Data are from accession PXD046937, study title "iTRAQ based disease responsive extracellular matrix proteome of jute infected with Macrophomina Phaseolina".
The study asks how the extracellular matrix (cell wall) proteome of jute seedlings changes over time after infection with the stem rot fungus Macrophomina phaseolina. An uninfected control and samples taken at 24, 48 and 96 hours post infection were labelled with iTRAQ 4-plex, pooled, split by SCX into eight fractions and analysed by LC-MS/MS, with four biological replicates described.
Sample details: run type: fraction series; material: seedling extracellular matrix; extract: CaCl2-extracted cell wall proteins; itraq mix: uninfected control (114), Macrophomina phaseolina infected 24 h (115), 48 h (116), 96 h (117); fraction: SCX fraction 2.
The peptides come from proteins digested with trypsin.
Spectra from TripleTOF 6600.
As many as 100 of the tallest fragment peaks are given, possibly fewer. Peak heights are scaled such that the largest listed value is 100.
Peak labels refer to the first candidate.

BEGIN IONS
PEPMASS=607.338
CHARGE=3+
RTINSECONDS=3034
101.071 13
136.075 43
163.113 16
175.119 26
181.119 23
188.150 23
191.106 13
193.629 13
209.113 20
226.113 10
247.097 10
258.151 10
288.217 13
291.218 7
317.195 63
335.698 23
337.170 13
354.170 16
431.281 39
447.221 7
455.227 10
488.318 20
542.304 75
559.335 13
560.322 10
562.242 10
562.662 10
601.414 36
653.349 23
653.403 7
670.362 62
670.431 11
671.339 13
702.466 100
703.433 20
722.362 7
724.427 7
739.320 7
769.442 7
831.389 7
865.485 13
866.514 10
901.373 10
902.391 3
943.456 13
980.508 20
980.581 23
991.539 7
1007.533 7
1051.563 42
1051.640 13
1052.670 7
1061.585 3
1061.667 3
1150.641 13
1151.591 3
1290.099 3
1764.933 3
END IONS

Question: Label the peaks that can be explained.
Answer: {"101.071": "imm Q", "136.075": "imm Y", "175.119": "y1", "188.150": "a1", "317.195": "b2", "455.227": "internal-TPQQ", "488.318": "y4", "542.304": "b4", "670.362": "b5", "769.442": "b6", "1051.563": "y9", "1150.641": "y10"}

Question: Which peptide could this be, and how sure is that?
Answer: (+144.10)-ATPQQVADYTLSLLR (99%)

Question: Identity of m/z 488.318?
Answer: Peak m/z 488.318 -> y4: the last 4 residues (SLLR), charge 1+.

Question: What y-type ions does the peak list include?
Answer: y1, y4, y9 and y10.

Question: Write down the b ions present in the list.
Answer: b2, b4, b5 and b6.

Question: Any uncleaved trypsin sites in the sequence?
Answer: Missed sites: 0.